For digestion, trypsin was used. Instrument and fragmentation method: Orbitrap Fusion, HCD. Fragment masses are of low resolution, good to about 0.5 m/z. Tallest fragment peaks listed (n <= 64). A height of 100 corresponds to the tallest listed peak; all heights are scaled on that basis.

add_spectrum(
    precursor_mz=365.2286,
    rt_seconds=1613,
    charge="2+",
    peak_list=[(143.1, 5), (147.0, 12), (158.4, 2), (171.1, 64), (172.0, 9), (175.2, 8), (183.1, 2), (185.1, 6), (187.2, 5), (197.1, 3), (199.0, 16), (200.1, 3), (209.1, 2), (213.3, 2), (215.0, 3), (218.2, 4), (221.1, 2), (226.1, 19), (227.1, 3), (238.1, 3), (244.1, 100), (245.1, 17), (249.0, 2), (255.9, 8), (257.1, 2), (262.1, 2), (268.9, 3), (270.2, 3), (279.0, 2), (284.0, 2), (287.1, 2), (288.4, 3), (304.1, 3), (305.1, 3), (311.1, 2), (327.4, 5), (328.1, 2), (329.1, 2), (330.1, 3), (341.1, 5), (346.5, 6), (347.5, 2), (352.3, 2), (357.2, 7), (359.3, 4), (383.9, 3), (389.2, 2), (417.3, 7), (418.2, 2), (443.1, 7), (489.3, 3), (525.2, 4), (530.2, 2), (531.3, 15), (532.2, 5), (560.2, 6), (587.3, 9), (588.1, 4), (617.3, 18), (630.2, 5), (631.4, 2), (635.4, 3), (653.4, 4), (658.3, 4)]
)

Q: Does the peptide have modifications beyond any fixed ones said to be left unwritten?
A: No, nothing to report.

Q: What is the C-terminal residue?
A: Lysine, symbol K.

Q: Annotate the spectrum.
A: y1 +K = 147.0, y2 +P = 244.1, y3 +I = 357.2, y5 +SS = 531.3, y6 +V = 630.2, b2 +VV = 199.0, y2-H2O = 226.1, a2 = 171.1, y5 13C = 532.2, y6 13C = 631.4

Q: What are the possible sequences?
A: VVSSIPK
Match probability: 98%

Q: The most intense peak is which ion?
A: The peak at m/z 244.1 comes from y2, that is, the last 2 residues (PK), charge 1+.